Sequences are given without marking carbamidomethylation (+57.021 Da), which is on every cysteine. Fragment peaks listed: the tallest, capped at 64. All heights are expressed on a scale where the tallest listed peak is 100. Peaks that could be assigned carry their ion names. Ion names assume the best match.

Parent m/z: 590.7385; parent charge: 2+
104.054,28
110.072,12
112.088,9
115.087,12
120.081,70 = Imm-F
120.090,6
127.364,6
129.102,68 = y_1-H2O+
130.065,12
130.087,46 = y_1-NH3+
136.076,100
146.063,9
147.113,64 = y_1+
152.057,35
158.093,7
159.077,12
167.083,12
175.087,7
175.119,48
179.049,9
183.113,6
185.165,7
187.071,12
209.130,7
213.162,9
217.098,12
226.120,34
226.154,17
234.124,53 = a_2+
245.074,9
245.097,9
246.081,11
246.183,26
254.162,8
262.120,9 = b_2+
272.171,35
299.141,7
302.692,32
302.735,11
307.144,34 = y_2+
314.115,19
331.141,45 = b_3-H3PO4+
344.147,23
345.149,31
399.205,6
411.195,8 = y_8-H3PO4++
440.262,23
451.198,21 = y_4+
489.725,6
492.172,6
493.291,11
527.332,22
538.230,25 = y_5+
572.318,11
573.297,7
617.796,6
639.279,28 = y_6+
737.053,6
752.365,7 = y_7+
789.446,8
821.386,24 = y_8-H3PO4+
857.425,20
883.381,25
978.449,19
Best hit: NFS[Phospho]LTSGSCK [almost certain]
Modified residues: phosphorylation on S3; Calculated monoisotopic mass: 1179.4631 Da; Precursor mass error: -0.6 ppm; Explained intensity: 38%; Organism: Neurospora crassa; Precursor neutral mass: 1179.462 Da

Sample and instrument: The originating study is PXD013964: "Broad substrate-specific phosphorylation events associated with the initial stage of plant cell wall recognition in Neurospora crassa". Species sampled: Neurospora crassa. Sample conditions: strain: FGSC 2489; genotype: wild type; medium: Vogel's salts, pre-grown on 2% sucrose; treatment: glucomannodextrins; dose: 2 mM; time: 2 minute; extract: IMAC phosphopeptide enrichment. Protein digestion was performed with trypsin. These spectra were measured on Q Exactive.